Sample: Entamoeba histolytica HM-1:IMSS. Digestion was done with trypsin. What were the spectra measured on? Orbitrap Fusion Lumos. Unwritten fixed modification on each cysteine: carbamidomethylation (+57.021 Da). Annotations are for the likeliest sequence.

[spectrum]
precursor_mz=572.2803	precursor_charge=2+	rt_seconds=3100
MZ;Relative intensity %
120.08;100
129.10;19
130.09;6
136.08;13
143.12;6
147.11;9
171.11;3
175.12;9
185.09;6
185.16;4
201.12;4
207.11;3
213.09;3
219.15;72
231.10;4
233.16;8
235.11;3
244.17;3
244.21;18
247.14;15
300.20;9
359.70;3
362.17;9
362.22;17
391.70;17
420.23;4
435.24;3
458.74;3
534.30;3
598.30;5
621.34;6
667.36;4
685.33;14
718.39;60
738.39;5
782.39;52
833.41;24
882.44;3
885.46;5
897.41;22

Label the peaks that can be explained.
y1 +R 175.12
y3 +M(ox)I 435.24
y4 +Y 598.30
y5 +S 685.33
y6 +P 782.39
y6++ 391.70
y7 +D 897.41
b2 +FV 247.14
b3 +D 362.17
y4-CH4SO 534.30
y5-CH4SO 621.34
y6-CH4SO 718.39
y6-CH4SO++ 359.70
y7-CH4SO 833.41
a2 219.15
PS internal 185.09
DP internal 213.09
imm F 120.08
imm Y 136.08

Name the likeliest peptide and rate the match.
FVDPSYM(ox)IR
Estimated confidence: firm